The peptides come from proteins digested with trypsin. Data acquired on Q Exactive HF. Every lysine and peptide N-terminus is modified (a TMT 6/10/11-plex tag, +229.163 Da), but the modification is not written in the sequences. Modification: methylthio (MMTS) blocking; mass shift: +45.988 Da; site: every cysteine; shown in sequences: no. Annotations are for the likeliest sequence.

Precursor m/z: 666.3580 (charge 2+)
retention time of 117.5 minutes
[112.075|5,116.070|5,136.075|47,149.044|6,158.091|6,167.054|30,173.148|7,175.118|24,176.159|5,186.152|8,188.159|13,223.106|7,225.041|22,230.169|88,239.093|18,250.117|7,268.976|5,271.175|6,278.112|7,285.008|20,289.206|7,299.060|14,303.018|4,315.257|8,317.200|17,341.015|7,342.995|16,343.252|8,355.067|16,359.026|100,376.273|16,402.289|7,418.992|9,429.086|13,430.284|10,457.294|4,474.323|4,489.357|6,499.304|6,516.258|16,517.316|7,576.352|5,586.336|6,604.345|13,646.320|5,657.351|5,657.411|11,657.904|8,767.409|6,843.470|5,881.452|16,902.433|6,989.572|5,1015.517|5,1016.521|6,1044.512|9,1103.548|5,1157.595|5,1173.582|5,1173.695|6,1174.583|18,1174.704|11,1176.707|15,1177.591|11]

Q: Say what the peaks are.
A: 175.118 is y(1), 902.433 is y(7), 1015.517 is y(8), 317.200 is b(1), 430.284 is b(2), 517.316 is b(3), 604.345 is b(4), 767.409 is b(5), 881.452 is b(6), 1044.512 is b(7), 1157.595 is b(8), 158.091 is y(1)-NH3, 271.175 is y(2)-NH3, 499.304 is b(3)-H2O, 586.336 is b(4)-H2O, 289.206 is a(1), 402.289 is a(2), 576.352 is a(4), 1016.521 is a(7), 657.351 is p-H2O++, 136.075 is Imm-Y, 230.169 is cleaved tag

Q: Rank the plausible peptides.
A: SLSSYNYIR
Probability: 99%

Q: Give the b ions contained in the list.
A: b1, b2, b3, b4, b5, b6, b7 and b8.

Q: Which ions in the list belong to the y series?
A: y1, y7 and y8.